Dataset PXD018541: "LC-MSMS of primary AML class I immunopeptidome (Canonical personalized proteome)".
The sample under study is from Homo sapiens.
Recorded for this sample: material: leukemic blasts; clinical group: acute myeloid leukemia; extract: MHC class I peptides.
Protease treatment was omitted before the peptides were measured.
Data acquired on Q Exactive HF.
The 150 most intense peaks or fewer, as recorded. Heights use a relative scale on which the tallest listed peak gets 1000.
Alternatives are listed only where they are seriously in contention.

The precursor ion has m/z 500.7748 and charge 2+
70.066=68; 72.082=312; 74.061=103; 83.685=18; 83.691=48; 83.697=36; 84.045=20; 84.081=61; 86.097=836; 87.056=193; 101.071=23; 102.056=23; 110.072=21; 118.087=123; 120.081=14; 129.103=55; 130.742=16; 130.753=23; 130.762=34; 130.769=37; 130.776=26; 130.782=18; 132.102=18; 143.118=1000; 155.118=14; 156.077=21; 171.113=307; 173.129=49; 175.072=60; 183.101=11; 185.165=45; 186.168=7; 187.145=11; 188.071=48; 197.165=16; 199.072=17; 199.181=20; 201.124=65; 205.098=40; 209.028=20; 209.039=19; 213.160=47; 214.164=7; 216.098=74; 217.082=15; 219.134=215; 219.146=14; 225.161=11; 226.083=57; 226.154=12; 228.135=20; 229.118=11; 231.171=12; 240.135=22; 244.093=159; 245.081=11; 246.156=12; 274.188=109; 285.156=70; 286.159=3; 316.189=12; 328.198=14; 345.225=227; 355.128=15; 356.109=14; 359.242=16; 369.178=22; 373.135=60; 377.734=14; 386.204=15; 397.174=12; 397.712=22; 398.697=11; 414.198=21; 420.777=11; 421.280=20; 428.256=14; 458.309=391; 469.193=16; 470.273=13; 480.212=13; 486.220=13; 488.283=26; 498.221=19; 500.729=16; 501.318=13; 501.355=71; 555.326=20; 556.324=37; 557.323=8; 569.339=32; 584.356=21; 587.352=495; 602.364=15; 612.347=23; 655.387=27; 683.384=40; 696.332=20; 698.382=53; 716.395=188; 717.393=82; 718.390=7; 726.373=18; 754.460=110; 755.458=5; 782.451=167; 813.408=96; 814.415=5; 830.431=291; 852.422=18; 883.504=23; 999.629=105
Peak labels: {"118.087": "y1 +V", "274.188": "y2 +R", "345.225": "y3 +A", "458.309": "y4 +I", "587.352": "y5 +E", "716.395": "y6 +E", "830.431": "y7 +N", "171.113": "b2 +GL", "285.156": "b3 +N", "414.198": "b4 +E", "328.198": "y3-NH3", "569.339": "y5-H2O", "698.382": "y6-H2O", "813.408": "y7-NH3", "397.174": "b4-NH3", "143.118": "a2", "386.204": "a4", "216.098": "int NE-CO", "226.083": "int NE-H2O", "228.135": "int LN", "244.093": "int NE", "355.128": "int NEE-H2O", "373.135": "int NEE", "470.273": "int EIAR", "486.220": "int LNEE", "72.082": "imm. V", "84.045": "imm. E-H2O", "86.097": "imm. L/I", "87.056": "imm. N", "102.056": "imm. E", "286.159": "b3 iso1", "814.415": "y7-NH3 iso1"}
Likeliest peptide: GLNEEIARV
P(correct): 99%
Modified residues: none; Calculated mass: 999.5349 Da; Bond coverage: 7 of 8; From protein: Kinetochore protein NDC80 homolog (NDC80, O14777); Taxon: Homo sapiens; Order taken from the database: G1-L2
Likely interfering peptide: GLIDRQVTV [z=2] - y2 219.134, b5 555.326, y5 602.364, b6 683.384, y6 717.393, b7 782.451, b8 883.504